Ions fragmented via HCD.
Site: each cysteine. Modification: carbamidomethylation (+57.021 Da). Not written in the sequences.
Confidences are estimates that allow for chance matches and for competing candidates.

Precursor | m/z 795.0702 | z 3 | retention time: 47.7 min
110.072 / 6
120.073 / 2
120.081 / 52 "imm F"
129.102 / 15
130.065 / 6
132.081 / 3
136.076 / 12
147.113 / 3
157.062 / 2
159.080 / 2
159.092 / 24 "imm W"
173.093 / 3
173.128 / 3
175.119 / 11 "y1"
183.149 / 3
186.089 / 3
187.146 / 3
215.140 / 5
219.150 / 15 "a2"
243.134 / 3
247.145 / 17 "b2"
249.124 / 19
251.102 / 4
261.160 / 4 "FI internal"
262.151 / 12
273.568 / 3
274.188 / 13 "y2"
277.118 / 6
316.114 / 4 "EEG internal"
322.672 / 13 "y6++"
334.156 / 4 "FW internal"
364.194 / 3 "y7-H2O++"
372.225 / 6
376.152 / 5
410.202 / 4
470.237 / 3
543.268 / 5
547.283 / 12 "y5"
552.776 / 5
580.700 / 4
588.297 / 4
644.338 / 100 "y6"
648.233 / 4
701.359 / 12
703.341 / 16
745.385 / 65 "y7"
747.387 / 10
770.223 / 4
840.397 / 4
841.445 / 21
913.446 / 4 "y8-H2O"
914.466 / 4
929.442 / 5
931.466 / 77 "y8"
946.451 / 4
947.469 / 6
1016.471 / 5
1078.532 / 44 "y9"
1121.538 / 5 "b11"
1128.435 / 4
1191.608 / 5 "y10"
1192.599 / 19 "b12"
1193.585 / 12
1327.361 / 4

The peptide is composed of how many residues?
22 residues long.

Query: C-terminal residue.
The residue is arginine (R).

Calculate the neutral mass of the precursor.
Result 2382.189 Da; calc: (m/z − 1.00728) × 3.

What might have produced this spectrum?
1) VFIKEEGSGSSALFWTPSGEVR - 99%

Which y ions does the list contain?
y1, y2, y5, y6, y7, y8, y9 and y10.

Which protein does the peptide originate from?
Oxysterol-binding protein-related protein 5 (OSBPL5, Q9H0X9), residues 607 to 628.

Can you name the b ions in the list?
b2, b11 and b12.

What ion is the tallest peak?
m/z 644.338 represents y6, namely the last 6 residues (PSGEVR), charge 1+.